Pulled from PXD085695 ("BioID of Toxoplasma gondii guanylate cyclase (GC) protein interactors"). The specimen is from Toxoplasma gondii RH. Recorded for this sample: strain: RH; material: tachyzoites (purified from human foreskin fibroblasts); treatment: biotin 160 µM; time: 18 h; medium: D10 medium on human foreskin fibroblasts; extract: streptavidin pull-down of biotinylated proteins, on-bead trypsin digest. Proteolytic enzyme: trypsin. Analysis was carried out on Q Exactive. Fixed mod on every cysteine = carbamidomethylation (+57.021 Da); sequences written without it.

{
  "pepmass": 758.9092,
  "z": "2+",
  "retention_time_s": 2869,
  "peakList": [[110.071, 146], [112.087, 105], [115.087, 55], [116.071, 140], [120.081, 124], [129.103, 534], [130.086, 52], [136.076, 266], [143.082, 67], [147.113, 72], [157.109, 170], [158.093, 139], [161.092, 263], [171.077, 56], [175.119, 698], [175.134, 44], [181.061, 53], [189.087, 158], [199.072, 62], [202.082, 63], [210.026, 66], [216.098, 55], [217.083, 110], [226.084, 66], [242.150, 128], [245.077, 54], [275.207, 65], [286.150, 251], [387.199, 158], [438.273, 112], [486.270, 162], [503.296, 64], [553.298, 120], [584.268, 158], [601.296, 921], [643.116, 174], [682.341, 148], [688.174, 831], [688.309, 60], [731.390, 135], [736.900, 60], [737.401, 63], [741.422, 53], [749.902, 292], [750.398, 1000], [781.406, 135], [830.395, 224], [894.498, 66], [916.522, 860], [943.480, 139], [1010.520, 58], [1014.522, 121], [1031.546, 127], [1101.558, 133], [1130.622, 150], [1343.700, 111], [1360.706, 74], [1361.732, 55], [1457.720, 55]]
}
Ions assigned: y1+ (175.119), y4+ (503.296), y9+ (916.522), y10+ (1031.546), y11+ (1130.622), y13+ (1360.706), b3+ (387.199), b4+ (486.270), b5+ (601.296), b8+ (830.395), b9+ (943.480), b10+ (1014.522), b11+ (1101.558), y1-H2O+ (157.109), y1-NH3+ (158.093), y2-NH3+ (286.150), y7-NH3+ (741.422), y13-NH3+ (1343.700), b5-NH3+ (584.268), parent-H2O++ (749.902), parent-NH3++ (750.398), int. AA-CO (115.087), int. AA (143.082), int. LQ (242.150), R-NH3 immonium (112.087)
Rank 1: RTEVDSAALASLQR
Assignment confidence: 99%
Modified residues: none; Formula: C62H109N21O23; Calculated monoisotopic mass: 1515.8005 Da; Mass error: +2.2 ppm; Share of listed intensity explained: 58%; Bonds covered: 9 of 13; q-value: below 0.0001; Taxon: Toxoplasma gondii